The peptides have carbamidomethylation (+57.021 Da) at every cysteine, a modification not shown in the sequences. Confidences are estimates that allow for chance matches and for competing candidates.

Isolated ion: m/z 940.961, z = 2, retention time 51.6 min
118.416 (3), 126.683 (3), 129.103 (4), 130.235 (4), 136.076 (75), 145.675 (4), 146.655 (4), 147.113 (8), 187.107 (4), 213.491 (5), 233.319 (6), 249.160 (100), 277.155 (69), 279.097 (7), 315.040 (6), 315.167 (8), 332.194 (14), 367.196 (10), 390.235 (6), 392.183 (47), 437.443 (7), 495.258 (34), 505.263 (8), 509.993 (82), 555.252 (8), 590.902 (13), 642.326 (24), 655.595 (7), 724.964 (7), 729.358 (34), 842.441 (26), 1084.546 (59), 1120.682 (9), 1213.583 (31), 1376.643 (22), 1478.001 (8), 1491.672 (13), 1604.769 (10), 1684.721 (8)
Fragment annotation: y1 = 147.11, y3 = 332.19, y4 = 495.26, y5 = 642.33, y6 = 729.36, y7 = 842.44, y10 = 1084.55, y11 = 1213.58, y12 = 1376.64, y13 = 1491.67, y14 = 1604.77, b2 = 277.16, b3 = 390.24, b4 = 505.26, y1-H2O = 129.10, y3-NH3 = 315.17, a2 = 249.16, internal DY = 279.10, internal YLD = 392.18, immonium Y = 136.08
Match: IYLDYEGGQLSFYNAK - confident, 99%
Calculated monoisotopic mass: 1879.8992 Da
Share of listed intensity explained: 75%
Organism: Homo sapiens
Neutral mass: 1879.907 Da
Stretches of unproven order: I1-Y2, G7-Q9, N14-A15

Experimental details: organism=Homo sapiens. The fragmentation method was HCD.